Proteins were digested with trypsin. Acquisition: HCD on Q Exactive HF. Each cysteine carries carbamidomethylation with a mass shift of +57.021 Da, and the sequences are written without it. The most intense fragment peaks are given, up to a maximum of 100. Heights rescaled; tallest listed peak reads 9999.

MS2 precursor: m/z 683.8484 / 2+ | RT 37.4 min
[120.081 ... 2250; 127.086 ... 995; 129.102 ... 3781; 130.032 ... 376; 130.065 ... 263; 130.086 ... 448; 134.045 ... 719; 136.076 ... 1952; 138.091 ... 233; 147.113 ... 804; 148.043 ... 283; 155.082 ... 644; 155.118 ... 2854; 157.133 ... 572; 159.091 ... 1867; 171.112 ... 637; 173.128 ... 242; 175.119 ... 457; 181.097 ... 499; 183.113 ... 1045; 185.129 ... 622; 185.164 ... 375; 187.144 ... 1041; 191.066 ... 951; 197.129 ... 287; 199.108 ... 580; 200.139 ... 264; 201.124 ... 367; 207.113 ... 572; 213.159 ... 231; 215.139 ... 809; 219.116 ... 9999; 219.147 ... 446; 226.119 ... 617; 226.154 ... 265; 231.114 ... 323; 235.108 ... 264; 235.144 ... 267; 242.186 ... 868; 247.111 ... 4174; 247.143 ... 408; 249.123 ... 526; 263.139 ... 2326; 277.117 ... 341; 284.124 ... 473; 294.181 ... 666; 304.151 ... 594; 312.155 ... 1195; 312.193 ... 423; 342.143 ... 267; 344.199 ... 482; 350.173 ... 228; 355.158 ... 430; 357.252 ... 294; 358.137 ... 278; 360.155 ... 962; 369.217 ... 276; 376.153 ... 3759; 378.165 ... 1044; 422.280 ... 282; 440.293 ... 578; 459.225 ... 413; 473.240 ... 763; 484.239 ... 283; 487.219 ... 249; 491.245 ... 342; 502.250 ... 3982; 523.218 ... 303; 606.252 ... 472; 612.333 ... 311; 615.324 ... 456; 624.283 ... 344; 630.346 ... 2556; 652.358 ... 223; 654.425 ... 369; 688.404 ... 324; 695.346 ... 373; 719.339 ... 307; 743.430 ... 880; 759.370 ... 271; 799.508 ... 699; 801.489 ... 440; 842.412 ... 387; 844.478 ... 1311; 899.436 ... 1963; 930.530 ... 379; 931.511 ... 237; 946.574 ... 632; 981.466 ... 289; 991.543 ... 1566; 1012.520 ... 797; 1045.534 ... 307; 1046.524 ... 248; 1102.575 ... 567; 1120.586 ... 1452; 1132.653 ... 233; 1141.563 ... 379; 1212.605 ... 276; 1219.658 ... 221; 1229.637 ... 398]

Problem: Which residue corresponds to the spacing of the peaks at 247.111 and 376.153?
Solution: A gap of 129.042 fits glutamate (E), residue mass 129.043.

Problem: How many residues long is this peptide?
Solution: Residues: 12.

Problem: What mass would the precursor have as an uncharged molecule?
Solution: Result 1365.682 Da; calc: (m/z − 1.00728) × 2.

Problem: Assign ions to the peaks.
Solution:
| m/z | ion |
|---|---|
| 134.05 | y1 +D |
| 191.07 | y2 +G |
| 304.15 | y3 +I |
| 502.25 | y5 +PT |
| 630.35 | y6 +K |
| 743.43 | y7 +I |
| 844.48 | y8 +T |
| 991.54 | y9 +F |
| 1120.59 | y10 +E |
| 1219.66 | y11 +V |
| 247.11 | b2 +M(ox)V |
| 376.15 | b3 +E |
| 523.22 | b4 +F |
| 484.24 | y5-H2O |
| 612.33 | y6-H2O |
| 1102.58 | y10-H2O |
| 183.11 | b2-CH4SO |
| 312.16 | b3-CH4SO |
| 459.23 | b4-CH4SO |
| 606.25 | b5-H2O |
| 719.34 | b6-H2O |
| 473.24 | b8-NH3²⁺ |
| 1045.53 | b9-H2O |
| 1046.52 | b9-NH3 |
| 219.12 | a2 |
| 171.11 | IG internal |
| 181.10 | PT-H2O internal |
| 187.14 | TI-CO internal |
| 197.13 | TI-H2O internal |
| 199.11 | PT internal |
| 215.14 | TI internal |
| 226.15 | KP internal |
| 231.11 | FT-H2O internal |
| 242.19 | IK internal |
| 249.12 | FT internal |
| 277.12 | EF internal |
| 294.18 | PTI-H2O internal |
| 312.19 | PTI internal |
| 360.16 | EFT-H2O internal |
| 378.17 | EFT internal |
| 120.08 | Imm-F |

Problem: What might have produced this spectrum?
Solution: M(ox)VEFTIKPTIGD
Est. probability: 0.99
Lower-ranked matches: -

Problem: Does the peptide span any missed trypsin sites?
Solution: There are none.

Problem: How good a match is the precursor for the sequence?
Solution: Calculated m/z 683.8498 implies an error of -2.0 ppm.

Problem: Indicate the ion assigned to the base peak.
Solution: It is a2 at m/z 219.116: the first 2 residues (MV), charge 1+, minus CO.